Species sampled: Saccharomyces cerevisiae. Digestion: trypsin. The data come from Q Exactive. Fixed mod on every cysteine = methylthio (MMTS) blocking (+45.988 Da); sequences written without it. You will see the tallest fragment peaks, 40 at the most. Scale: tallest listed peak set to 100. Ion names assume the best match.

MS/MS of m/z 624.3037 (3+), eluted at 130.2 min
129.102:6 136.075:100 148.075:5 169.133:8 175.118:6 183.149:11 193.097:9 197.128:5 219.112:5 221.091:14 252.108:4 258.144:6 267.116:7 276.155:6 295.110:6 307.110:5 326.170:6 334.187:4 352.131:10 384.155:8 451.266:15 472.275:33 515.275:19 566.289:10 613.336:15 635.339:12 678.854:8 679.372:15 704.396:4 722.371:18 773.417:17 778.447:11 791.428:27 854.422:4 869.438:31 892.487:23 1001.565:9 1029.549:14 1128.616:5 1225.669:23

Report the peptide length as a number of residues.
15 residues.

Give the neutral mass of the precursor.
The expression (m/z − 1.00728) × 3 evaluates to 1869.889 Da.

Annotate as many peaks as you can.
175.118 → y1
451.266 → y3
566.289 → y4
679.372 → y5
778.447 → y6
892.487 → y7
1029.549 → y8
515.275 → y8^2
1128.616 → y9
1225.669 → y10
613.336 → y10^2
678.854 → y11^2
854.422 → y14^2
221.091 → b2
384.155 → b3
193.097 → a2
169.133 → internal PV-CO
197.128 → internal PV
252.108 → internal HN
267.116 → internal YM-CO
295.110 → internal YM
334.187 → internal PVH
352.131 → internal GYM
136.075 → Y immonium

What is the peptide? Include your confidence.
YGYMMPVHNVIDIYR - 99%

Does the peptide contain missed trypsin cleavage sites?
No site was missed.

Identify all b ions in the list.
b2 and b3.

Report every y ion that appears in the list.
y1, y3, y4, y5, y6, y7, y8, y9, y10, y11 and y14.